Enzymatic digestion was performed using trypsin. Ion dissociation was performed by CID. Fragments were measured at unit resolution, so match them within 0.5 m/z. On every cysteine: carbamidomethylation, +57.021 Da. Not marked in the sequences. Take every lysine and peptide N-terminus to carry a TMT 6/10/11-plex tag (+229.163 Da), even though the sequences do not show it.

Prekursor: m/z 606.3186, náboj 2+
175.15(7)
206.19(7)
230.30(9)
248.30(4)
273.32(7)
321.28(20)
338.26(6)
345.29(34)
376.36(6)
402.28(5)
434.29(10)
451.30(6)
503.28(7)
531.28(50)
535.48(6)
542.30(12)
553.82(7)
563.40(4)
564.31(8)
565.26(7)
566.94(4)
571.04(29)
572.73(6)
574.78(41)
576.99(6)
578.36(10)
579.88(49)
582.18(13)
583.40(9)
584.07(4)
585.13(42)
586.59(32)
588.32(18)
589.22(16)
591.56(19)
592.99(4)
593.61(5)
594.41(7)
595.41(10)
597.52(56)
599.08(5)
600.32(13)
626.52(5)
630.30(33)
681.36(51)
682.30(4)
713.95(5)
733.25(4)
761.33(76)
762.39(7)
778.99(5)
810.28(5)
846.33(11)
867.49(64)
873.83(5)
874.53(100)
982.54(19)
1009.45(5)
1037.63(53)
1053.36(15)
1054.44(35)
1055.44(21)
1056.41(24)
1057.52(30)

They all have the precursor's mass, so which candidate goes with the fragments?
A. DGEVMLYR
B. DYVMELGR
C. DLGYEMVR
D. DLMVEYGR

A, DGEVMLYR.

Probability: 99%
What each peak is: y1 (175.15); y2-NH3 (321.28); y2 (338.26); b1 (345.29); b2 (402.28); y3-NH3 or y7++ (434.29); y3 (451.30); a3 (503.28); b3 (531.28); y4-H2O (564.31); y4 (582.18); p-H2O++ (597.52); b4 (630.30); y5 (681.36); y5 13C (682.30); b5 (761.33); b5 13C (762.39); y7 (867.49); b6 (874.53); b7 (1037.63)